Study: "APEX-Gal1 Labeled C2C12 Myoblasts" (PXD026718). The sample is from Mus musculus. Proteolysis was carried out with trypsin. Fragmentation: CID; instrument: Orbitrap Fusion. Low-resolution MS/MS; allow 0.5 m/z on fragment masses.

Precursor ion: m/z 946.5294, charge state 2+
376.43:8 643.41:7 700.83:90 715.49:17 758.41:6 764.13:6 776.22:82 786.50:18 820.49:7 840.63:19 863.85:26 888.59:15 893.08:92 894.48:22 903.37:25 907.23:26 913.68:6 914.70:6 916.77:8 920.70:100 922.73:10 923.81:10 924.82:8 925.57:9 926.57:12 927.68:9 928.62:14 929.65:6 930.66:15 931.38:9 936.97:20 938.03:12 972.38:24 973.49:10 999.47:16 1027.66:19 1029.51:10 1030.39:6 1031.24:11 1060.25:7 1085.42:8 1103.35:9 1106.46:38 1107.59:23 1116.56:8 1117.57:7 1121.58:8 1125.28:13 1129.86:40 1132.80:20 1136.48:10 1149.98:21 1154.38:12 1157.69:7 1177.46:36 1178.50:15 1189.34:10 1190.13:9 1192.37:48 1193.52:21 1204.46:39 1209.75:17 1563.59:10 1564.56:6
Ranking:
* IVEPYIAWGYPNLK(+229.16), 99%
Modifications: a TMT 6/10/11-plex tag on K14
Calculated monoisotopic mass: 1891.0447 Da
Error: -0.2 ppm
Share of listed intensity explained: 45%
Bond coverage: 8 of 13
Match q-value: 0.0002
Source protein: Large ribosomal subunit protein uL30 (Rpl7, P14148)
Protein positions: 157-170
Organism: Mus musculus
Observed mass: 1891.044 Da
Order not shown by the fragments: I1-V2, P4-I6, P11-L13
Peak identities: 920.70 is y6 | 700.83 is y4 | 776.22 is y11^2+ | 1192.37 is b10 | 1106.46 is y7 | 1177.46 is y8 | 972.38 is b8 | 1107.59 is y7 13C | 1193.52 is b10 13C | 840.63 is y12^2+ | 786.50 is b7 | 715.49 is b6 | 1178.50 is y8 13C | 1029.51 is b9 | 973.49 is b8 13C | 376.43 is y1 | 1030.39 is b9 13C | 758.41 is a7